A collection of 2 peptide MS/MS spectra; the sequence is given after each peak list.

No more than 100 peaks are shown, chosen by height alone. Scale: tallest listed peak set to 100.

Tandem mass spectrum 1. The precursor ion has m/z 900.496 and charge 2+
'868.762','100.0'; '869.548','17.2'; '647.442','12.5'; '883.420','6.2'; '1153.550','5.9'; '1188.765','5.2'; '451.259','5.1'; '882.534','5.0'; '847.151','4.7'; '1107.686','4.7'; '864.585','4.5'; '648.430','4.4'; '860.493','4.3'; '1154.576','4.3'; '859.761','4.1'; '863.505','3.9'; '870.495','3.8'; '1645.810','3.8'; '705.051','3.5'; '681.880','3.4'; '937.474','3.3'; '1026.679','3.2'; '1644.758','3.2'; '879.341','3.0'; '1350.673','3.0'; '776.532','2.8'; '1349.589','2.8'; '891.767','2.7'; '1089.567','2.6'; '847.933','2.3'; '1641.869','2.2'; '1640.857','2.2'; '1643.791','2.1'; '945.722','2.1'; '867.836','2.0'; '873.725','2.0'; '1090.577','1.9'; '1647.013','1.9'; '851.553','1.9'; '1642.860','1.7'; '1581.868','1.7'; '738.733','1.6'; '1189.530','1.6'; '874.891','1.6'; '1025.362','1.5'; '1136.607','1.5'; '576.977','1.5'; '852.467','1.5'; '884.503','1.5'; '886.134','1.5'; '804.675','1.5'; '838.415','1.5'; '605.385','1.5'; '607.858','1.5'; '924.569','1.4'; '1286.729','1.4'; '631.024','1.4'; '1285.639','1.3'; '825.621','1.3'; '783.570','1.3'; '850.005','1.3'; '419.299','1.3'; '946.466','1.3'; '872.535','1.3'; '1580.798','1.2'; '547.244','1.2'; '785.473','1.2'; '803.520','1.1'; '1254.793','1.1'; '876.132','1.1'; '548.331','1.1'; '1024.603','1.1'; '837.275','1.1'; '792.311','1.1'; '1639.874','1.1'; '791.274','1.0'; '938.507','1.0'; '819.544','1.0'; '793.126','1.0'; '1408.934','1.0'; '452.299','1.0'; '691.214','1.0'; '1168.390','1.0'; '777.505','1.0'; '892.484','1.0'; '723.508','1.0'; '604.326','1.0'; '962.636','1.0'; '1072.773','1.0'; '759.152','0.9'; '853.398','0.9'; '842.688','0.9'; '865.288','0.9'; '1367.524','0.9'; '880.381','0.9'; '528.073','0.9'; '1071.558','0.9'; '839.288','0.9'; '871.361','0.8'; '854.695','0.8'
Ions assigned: y3 +PVK[+304.2071] = 647.442, b6 = 937.474, b8 +SE = 1153.550
Best hit: [+304.2071]-NQGSM[+15.9949]VSEPVK[+304.2071] 90%
Monoisotopic mass: 1798.9744 Da
Protein's organism: Homo sapiens
Residues whose order the peaks leave open: N1-V6, S7-E8, P9-K11

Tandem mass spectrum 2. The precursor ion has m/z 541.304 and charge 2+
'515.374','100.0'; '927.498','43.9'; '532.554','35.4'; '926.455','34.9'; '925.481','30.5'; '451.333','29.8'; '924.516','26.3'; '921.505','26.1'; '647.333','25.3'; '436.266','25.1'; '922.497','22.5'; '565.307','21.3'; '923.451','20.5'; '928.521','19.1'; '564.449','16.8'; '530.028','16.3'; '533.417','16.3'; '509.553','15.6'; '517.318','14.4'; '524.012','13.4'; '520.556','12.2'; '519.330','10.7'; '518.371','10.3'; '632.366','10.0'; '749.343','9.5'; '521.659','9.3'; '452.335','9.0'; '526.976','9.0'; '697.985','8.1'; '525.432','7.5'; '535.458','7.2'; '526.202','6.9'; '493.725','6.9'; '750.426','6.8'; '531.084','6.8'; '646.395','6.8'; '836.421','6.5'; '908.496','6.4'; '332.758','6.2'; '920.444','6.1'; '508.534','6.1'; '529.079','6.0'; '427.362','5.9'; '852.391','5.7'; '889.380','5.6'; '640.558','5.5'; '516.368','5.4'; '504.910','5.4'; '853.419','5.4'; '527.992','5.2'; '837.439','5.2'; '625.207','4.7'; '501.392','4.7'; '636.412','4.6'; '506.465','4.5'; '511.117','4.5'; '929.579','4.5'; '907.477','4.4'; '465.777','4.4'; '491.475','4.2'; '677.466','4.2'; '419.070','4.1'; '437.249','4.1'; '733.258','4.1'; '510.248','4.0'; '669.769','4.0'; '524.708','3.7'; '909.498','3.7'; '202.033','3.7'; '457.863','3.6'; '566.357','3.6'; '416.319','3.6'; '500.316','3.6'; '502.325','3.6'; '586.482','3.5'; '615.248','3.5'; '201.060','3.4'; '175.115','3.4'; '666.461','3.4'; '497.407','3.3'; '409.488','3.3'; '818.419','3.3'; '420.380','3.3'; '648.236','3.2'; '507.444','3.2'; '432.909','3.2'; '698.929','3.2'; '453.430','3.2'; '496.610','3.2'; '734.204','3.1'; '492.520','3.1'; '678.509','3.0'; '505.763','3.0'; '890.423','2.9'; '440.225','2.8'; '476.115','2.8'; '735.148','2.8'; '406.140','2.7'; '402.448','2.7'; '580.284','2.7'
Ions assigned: y1 +R = 175.115, y5 = 517.318, b1 +[+304.2071]-M = 436.266, b2 +E = 565.307, b5 +ALS = 836.421, b6 +A = 907.477, b5-18 = 818.419
Best hit: [+304.2071]-MEALSAR 85%; else other 15%
Monoisotopic mass: 1080.5922 Da
Protein's organism: Homo sapiens
Residues whose order the peaks leave open: A3-S5

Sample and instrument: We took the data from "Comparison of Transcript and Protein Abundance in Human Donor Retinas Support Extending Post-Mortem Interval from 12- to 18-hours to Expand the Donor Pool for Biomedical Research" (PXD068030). The biological material was derived from Homo sapiens. Digestion of the proteins employed trypsin. The fragmentation method was CID, and the measurements were made on Orbitrap Eclipse.